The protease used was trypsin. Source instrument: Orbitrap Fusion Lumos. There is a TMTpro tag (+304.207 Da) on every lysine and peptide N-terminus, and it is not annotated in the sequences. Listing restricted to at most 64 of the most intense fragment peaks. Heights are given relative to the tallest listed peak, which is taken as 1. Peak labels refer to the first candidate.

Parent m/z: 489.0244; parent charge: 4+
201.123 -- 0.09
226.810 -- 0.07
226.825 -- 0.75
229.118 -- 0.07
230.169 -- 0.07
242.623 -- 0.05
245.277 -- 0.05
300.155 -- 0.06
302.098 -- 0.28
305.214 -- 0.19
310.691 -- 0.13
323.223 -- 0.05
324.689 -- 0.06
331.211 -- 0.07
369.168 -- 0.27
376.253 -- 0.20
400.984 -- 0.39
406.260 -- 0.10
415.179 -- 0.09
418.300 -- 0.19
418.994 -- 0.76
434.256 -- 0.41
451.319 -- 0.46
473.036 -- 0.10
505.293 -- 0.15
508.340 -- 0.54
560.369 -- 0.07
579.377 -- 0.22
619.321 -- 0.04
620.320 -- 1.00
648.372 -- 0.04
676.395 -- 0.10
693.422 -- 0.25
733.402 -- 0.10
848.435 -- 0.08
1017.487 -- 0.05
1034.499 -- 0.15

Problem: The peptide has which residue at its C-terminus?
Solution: K = lysine.

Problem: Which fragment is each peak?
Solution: 451.319 [y1+ +K] | 508.340 [y2+ +G] | 579.377 [y3+ +A] | 693.422 [y4+ +N] | 434.256 [b1+ +E] | 505.293 [b2+ +A] | 620.320 [b3+ +D] | 733.402 [b4+ +I] | 848.435 [b5+ +D] | 1034.499 [b7+ +AD] | 676.395 [y4-NH3+] | 406.260 [a1+] | 201.123 [int. DI-CO] | 229.118 [int. DI] | 300.155 [int. ADI] | 302.098 [int. DAD] | 415.179 [int. ADID] | 305.214 [whole tag]

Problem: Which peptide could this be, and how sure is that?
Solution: EADIDADLINAGK (prob. 99%)

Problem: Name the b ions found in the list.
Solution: b1, b2, b3, b4, b5 and b7.

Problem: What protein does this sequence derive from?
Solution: 3-oxoacid CoA-transferase subunit B (Bd2097, Q6MLB7), residues 59 to 71.

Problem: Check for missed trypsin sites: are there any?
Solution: Count: 0.